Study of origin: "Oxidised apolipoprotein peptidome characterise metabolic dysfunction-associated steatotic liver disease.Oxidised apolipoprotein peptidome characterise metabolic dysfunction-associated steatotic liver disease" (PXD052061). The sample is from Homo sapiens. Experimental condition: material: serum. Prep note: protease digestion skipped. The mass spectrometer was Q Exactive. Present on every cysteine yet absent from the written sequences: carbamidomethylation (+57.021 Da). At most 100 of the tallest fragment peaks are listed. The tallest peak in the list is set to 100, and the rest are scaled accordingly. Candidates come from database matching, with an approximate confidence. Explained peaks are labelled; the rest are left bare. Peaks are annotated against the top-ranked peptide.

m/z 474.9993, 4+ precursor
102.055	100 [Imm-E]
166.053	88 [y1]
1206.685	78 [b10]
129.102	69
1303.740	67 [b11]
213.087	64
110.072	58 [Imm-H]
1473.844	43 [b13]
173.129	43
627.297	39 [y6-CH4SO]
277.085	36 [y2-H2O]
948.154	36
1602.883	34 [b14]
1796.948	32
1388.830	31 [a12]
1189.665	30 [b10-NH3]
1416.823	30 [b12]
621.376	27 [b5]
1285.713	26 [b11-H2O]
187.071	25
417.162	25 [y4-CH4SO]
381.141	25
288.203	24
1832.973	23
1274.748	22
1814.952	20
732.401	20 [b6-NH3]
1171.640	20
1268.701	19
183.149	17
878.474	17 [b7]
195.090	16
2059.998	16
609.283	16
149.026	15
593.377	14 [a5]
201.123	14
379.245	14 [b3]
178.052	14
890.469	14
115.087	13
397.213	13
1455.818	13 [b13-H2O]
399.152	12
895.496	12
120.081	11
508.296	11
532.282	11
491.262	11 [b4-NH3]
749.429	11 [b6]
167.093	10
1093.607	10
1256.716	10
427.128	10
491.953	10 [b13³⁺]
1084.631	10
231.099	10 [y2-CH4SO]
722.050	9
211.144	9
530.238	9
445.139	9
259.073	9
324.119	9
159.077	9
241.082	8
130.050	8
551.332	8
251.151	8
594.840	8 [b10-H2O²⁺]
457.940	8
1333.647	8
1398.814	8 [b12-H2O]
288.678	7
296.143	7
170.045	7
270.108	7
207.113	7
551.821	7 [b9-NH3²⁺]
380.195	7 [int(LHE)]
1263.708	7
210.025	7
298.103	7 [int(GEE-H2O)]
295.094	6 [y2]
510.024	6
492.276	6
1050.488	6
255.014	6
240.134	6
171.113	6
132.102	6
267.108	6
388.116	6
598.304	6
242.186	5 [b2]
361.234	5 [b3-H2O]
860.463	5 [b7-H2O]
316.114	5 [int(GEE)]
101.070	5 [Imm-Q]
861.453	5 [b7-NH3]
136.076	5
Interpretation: KLHELQEKLSPLGEEM(+15.99), probability 0.99
Formula: C82H137N21O28S; Calculated monoisotopic mass: 1895.9663 Da; Explained intensity: 50%; Backbone bonds with an ion: 11 of 15; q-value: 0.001; Protein match: Apolipoprotein A-I (APOA1, P02647); Position in protein: 157-172